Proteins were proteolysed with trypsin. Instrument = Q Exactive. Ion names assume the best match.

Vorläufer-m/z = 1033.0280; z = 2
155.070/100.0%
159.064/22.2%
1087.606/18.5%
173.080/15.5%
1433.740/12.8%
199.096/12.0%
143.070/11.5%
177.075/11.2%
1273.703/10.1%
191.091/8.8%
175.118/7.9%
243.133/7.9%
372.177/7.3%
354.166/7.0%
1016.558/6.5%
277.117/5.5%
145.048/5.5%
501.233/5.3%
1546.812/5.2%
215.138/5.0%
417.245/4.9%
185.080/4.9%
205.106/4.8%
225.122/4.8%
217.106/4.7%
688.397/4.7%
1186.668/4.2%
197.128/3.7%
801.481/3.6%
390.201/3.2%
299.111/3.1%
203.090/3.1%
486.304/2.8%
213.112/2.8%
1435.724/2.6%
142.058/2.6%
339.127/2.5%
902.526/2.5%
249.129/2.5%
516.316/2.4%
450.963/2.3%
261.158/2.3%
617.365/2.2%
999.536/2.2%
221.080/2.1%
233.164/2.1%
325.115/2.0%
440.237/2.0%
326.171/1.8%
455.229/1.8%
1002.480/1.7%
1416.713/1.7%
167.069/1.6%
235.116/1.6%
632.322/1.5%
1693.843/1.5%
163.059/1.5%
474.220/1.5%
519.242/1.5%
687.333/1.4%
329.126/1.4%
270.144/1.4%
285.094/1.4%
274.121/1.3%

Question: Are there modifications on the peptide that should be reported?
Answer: Yes; carbamidomethylation on C6.

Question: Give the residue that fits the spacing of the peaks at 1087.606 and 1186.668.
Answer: The distance between the peaks is 99.062, which fits the residue mass of valine (V), 99.068.

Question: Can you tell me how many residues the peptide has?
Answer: Length: 18 residues.

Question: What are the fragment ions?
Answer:
| m/z | ion |
|---|---|
| 175.118 | y1+ |
| 417.245 | y3+ |
| 516.316 | y4+ |
| 617.365 | y5+ |
| 688.397 | y6+ |
| 801.481 | y7+ |
| 902.526 | y8+ |
| 1016.558 | y9+ |
| 1087.606 | y10+ |
| 1186.668 | y11+ |
| 1273.703 | y12+ |
| 1433.740 | y13+ |
| 1546.812 | y14+ |
| 243.133 | b2+ |
| 372.177 | b3+ |
| 519.242 | b4+ |
| 632.322 | b5+ |
| 999.536 | y9-NH3+ |
| 1416.713 | y13-NH3+ |
| 225.122 | b2-H2O+ |
| 354.166 | b3-H2O+ |
| 501.233 | b4-H2O+ |
| 215.138 | a2+ |
| 390.201 | int LEF |

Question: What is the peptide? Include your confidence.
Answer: ELEFLC[+57.0215]SVANTIATVLER, high, 99%

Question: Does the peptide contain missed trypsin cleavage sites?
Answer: The peptide contains none.